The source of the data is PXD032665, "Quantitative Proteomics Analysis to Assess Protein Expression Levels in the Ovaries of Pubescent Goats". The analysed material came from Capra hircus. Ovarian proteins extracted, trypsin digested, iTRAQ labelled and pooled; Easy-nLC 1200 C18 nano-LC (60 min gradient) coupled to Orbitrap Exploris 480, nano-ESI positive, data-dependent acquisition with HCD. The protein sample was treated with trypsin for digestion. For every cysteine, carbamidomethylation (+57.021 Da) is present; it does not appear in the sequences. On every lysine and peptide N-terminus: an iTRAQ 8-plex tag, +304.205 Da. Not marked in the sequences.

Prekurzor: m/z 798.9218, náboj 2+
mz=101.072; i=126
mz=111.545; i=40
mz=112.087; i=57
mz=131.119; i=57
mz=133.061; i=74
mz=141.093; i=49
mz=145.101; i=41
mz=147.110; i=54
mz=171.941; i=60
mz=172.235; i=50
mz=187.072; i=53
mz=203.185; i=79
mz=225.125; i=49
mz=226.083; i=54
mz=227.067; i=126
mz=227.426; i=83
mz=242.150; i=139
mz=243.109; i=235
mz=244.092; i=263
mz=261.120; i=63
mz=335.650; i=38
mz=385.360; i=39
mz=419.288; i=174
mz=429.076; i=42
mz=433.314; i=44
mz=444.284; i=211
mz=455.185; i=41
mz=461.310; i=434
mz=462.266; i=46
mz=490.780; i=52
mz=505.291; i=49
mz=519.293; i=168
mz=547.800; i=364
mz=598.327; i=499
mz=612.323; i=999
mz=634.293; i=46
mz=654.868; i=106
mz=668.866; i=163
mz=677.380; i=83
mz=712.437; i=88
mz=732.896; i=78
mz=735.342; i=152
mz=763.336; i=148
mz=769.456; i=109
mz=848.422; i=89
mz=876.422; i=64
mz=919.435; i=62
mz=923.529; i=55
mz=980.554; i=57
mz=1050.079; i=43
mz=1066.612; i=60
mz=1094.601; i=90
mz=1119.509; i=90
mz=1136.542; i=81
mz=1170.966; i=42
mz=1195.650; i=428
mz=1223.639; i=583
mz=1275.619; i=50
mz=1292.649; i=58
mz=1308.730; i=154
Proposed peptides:
* RPPGGPGGGGELQN (confidence 0.99)
Modifications: only the fixed ones
Elemental formula: C60[13C]7H109N22[15N]O22
Calculated monoisotopic mass: 1595.8323 Da
Mass error: -2.0 ppm
Share of listed intensity explained: 63%
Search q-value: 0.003
Termini: one end was not made by the enzyme
Stretches of unproven order: P2-G4, P6-G7
Matched peaks: 612.323 b(11)++, 1223.639 b(11), 461.310 b(1), 1195.650 a(11), 547.800 b(10)++, 244.092 y(2)-NH3, 243.109 y(2)-H2O, 519.293 b(9)++, 668.866 b(12)++, 242.150 LQ internal, 101.072 imm Q, 769.456 b(5), 1119.509 y(13)-NH3, 1094.601 b(10), 712.437 b(4), 1136.542 y(13), 732.896 b(13)++, 133.061 y(1), 261.120 y(2), 980.554 b(8), 112.087 imm R-NH3, 923.529 b(7), 187.072 GE internal, 490.780 b(8)++, 462.266 b(7)++, 433.314 a(1), 455.185 PGGGGE internal